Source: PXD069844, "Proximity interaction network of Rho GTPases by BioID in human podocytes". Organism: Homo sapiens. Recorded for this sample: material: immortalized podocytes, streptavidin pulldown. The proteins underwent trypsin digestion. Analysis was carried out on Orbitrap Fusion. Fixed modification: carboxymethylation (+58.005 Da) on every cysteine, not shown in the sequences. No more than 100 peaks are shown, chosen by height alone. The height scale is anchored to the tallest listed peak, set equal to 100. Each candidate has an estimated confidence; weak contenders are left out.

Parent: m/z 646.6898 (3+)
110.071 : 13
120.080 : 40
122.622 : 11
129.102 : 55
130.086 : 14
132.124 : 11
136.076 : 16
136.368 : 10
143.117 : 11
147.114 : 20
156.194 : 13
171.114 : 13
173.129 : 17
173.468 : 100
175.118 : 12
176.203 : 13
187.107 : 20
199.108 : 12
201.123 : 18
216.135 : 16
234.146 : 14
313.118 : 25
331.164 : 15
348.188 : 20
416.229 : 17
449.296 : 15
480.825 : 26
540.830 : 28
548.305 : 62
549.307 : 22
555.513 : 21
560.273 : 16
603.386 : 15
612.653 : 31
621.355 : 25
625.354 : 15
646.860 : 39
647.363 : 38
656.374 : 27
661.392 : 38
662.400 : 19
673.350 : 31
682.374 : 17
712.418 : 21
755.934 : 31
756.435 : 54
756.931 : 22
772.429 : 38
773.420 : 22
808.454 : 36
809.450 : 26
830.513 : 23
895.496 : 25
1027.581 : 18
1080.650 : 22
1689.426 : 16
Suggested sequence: SKTQDIVLGTSFLSINSK [almost certain]
Mods: none; Molecular formula: C85H144N22O29; Monoisotopic mass: 1937.0470 Da; Bonds covered: 11 of 17; Protein match: Erbin (ERBIN, Q96RT1); Protein positions: 784-801; Organism: Homo sapiens; Neutral mass: 1937.048 Da
Peaks accounted for: 147.114 -> y1 | 234.146 -> y2 | 348.188 -> y3 | 548.305 -> y5 | 661.392 -> y6 | 808.454 -> y7 | 895.496 -> y8 | 216.135 -> b2 | 560.273 -> b5 | 673.350 -> b6 | 772.429 -> b7 | 129.102 -> y1-H2O | 130.086 -> y1-NH3 | 331.164 -> y3-NH3 | 199.108 -> b2-NH3 | 120.080 -> Imm-F | 549.307 -> y5 M+1 | 662.400 -> y6 M+1 | 809.450 -> y7 M+1